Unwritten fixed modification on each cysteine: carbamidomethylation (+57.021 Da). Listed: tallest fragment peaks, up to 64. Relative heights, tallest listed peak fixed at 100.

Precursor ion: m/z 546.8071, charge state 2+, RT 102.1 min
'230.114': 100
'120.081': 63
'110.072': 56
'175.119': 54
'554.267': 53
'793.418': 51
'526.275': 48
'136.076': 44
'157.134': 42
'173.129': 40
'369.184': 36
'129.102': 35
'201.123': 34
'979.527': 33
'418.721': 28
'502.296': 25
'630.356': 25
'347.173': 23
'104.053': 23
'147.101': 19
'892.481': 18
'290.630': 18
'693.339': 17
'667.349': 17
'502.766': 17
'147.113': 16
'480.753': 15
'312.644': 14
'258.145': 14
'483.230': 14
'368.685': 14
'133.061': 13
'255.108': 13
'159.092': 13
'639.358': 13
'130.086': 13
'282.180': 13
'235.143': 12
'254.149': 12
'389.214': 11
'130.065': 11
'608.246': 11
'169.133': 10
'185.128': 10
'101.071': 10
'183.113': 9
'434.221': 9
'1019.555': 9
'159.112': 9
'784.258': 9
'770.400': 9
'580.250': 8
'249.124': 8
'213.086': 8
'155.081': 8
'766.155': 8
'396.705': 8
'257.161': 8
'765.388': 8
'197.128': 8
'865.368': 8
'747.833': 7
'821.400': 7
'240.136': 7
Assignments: 175.119 (y1), 389.214 (y3), 502.296 (y4), 630.356 (y5), 793.418 (y6), 892.481 (y7), 979.527 (y8), 201.123 (b2), 183.113 (b2-18), 282.180 (b3-18), 173.129 (a2), 101.071 (immonium Q), 136.076 (immonium Y)
Candidate: ISVYQLVDR
Match confidence: 99%
Could also be: none found
Mods: none; Calculated mass: 1091.5975 Da; Precursor error: +2.0 ppm; Intensity explained: 28%; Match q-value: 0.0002; Protein match: Uncharacterized protein (CHLRE_09g400850v5, A0A2K3DCU6); Order not fixed by the main ion series: V7-D8

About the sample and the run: Material from Chlamydomonas reinhardtii was analysed. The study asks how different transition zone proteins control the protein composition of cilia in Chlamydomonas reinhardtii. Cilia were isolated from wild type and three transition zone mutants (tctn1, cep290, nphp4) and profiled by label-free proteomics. Conditions of this sample: strain: 21gr (CC-1690, mt+); genotype: wild type; material: cilia. Cleavage enzyme: trypsin. Instrument and fragmentation method: Q Exactive HF, HCD.